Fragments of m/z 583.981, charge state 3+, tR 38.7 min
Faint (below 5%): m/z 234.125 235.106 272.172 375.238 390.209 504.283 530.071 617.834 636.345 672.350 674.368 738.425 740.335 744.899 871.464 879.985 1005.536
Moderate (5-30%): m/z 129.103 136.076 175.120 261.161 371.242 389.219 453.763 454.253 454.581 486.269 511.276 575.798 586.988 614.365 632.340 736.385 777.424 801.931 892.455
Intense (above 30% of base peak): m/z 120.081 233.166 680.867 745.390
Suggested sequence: FLEPLEDRFVEVTR
Assignment confidence: 99%
Close rivals: none found
Modifications: none; Formula: C80H124N20O24; Monoisotopic mass: 1748.9097 Da; Bond coverage: 10 of 13; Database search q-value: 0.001; Measured neutral mass: 1748.921 Da; Order taken from the database: R8-V10, V12-T13
Peak annotations: F immonium = 120.081, y1 = 175.120, a2 = 233.166, b2 = 261.161, y3 = 375.238, y7²⁺ = 453.763, y4-H2O = 486.269, y4 = 504.283, y8²⁺ = 511.276, y9²⁺ = 575.798, y10²⁺ = 632.340, y11-NH3²⁺ = 672.350, y11²⁺ = 680.867, y12-H2O²⁺ = 736.385, y12²⁺ = 745.390, y13²⁺ = 801.931

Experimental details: The sample was taken from Desulfofundulus sp. TPOSR. The sample: strain: TPOSR (DSM 110707); genome: GCF_011393055.1; material: cells; treatment: lactate (20 mM) as electron donor; time: mid-exponential phase. For digestion, trypsin was used. These are HCD spectra acquired on Orbitrap Exploris 480.